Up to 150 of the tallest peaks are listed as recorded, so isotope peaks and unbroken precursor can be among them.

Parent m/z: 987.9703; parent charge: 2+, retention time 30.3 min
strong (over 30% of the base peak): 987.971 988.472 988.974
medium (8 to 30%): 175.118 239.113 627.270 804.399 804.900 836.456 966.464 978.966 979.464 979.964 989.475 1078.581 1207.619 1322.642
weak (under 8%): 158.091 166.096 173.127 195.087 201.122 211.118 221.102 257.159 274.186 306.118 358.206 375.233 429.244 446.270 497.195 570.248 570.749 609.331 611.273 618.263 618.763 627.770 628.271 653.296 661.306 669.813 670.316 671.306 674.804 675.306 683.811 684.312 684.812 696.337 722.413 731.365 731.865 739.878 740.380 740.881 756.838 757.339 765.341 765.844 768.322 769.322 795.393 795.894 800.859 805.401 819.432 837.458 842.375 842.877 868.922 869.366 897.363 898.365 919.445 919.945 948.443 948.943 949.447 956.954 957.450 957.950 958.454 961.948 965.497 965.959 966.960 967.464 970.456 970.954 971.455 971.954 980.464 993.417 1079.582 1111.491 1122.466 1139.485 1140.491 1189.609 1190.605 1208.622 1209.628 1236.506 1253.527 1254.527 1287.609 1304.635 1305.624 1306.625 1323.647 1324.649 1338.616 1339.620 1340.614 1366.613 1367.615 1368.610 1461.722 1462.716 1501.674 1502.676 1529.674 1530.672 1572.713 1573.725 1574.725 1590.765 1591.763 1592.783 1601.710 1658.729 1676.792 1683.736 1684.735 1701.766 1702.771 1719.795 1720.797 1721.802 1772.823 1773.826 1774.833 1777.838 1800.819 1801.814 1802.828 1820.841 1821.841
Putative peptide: HTEERDELENLYATVR
Confidence: almost certain
Modifications: none
Formula: C83H131N25O31
Share of listed intensity explained: 88%
Bond coverage: 15 of 15
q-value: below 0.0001
From protein: Aromatic amino acid hydroxylase (Fjoh_1902, A5FIM7)
Protein positions: 490-505
Organism: Flavobacterium johnsoniae
Order taken from the database: none
Assignments: 175.118 = y1, 274.186 = y2, 375.233 = y3, 446.270 = y4, 609.331 = y5, 722.413 = y6, 836.456 = y7, 965.497 = y8, 1078.581 = y9, 1207.619 = y10, 1322.642 = y11, 739.878 = y12(2+), 804.399 = y13(2+), 868.922 = y14(2+), 919.445 = y15(2+), 239.113 = b2, 497.195 = b4, 653.296 = b5, 768.322 = b6, 897.363 = b7, 1139.485 = b9, 570.248 = b9(2+), 1253.527 = b10, 627.270 = b10(2+), 1366.613 = b11, 683.811 = b11(2+), 1529.674 = b12, 765.341 = b12(2+), 800.859 = b13(2+), 1701.766 = b14, 1800.819 = b15, 158.091 = y1-NH3, 257.159 = y2-NH3, 358.206 = y3-NH3, 429.244 = y4-NH3, 819.432 = y7-NH3, 1189.609 = y10-H2O, 1304.635 = y11-H2O, 1305.624 = y11-NH3, 1461.722 = y12-NH3, 731.365 = y12-NH3(2+), 1590.765 = y13-NH3, 795.393 = y13-H2O(2+), 1719.795 = y14-NH3, 1820.841 = y15-NH3, 221.102 = b2-H2O, 993.417 = b8-NH3, 1122.466 = b9-NH3, 1236.506 = b10-NH3, 618.263 = b10-H2O(2+), 674.804 = b11-H2O(2+), 1683.736 = b14-H2O, 1684.735 = b14-NH3, 842.375 = b14-H2O(2+), 211.118 = a2, 869.366 = a7, 1111.491 = a9, 1338.616 = a11, 1501.674 = a12, 1772.823 = a15, 978.966 = parent-H2O(2+), 979.464 = parent-NH3(2+), 987.971 = parent(2+), 173.127 = int TV-CO, 201.122 = int TV, 570.749 = b9(2+)+i, 618.763 = b10-H2O(2+)+i, 627.770 = b10(2+)+i, 628.271 = b10(2+)+2i, 675.306 = b11-H2O(2+)+i, 684.312 = b11(2+)+i, 684.812 = b11(2+)+2i, 731.865 = y12-NH3(2+)+i, 740.380 = y12(2+)+i, 740.881 = y12(2+)+2i, 765.844 = b12(2+)+i, 769.322 = b6+i, 795.894 = y13-H2O(2+)+i, 804.900 = y13(2+)+i, 805.401 = y13(2+)+2i, 837.458 = y7+i, 842.877 = b14-H2O(2+)+i, 898.365 = b7+i, 919.945 = y15(2+)+i, 979.964 = parent-NH3(2+)+i, 980.464 = parent-NH3(2+)+2i, 988.472 = parent(2+)+i, 988.974 = parent(2+)+2i, 989.475 = parent(2+)+3i, 1079.582 = y9+i, 1140.491 = b9+i, 1190.605 = y10-H2O+i, 1208.622 = y10+i, 1209.628 = y10+2i, 1254.527 = b10+i, 1306.625 = y11-NH3+i, 1323.647 = y11+i, 1324.649 = y11+2i, 1339.620 = a11+i, 1340.614 = a11+2i, 1367.615 = b11+i, 1368.610 = b11+2i, 1462.716 = y12-NH3+i, 1502.676 = a12+i, 1530.672 = b12+i, 1591.763 = y13-NH3+i, 1702.771 = b14+i, 1720.797 = y14-NH3+i, 1721.802 = y14-NH3+2i, 1773.826 = a15+i, 1774.833 = a15+2i, 1801.814 = b15+i, 1802.828 = b15+2i, 1821.841 = y15-NH3+i

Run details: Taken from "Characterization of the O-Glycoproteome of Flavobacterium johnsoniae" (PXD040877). Species of origin: Flavobacterium johnsoniae UW101. The sample: strain: UW101; material: soluble fraction; extract: SDS-PAGE gel bands, trypsin digest. Digested with trypsin. Instrument = Orbitrap Fusion Lumos.